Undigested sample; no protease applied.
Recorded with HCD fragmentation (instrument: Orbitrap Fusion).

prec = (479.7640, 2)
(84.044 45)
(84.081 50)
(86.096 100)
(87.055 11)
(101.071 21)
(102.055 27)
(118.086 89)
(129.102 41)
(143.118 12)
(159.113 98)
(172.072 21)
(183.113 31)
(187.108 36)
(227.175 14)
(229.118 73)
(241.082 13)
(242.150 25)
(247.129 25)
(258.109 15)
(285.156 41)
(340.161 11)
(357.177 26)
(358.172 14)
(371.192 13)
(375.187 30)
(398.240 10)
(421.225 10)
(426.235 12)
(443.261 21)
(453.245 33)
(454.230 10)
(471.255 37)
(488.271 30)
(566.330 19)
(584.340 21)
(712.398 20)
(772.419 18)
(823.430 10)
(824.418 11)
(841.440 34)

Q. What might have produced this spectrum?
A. SVNGLIQEV (0.99)

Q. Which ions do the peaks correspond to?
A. 84.044 is immonium E-H2O | 86.096 is immonium L/I | 87.055 is immonium N | 101.071 is immonium Q | 102.055 is immonium E | 118.086 is y1+ | 159.113 is a2+ | 172.072 is int(NG) | 187.108 is b2+ | 227.175 is int(LI) | 229.118 is y2-H2O+ | 242.150 is int(IQ) | 247.129 is y2+ | 258.109 is int(QE) | 285.156 is int(NGL) | 340.161 is b4-H2O+ | 357.177 is y3-H2O+ | 358.172 is b4+ | 371.192 is int(IQE) | 375.187 is y3+ | 398.240 is int(NGLI) | 443.261 is a5+ | 453.245 is b5-H2O+ | 454.230 is b5-NH3+ | 471.255 is b5+ | 488.271 is y4+ | 566.330 is b6-H2O+ | 584.340 is b6+ | 712.398 is b7+ | 772.419 is y7+ | 823.430 is b8-H2O+ | 824.418 is b8-NH3+ | 841.440 is b8+

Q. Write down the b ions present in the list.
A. b2, b4, b5, b6, b7 and b8.

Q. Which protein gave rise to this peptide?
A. Centromere protein F (CENPF, P49454), residues 2502 to 2510.

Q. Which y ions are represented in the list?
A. y1, y2, y3, y4 and y7.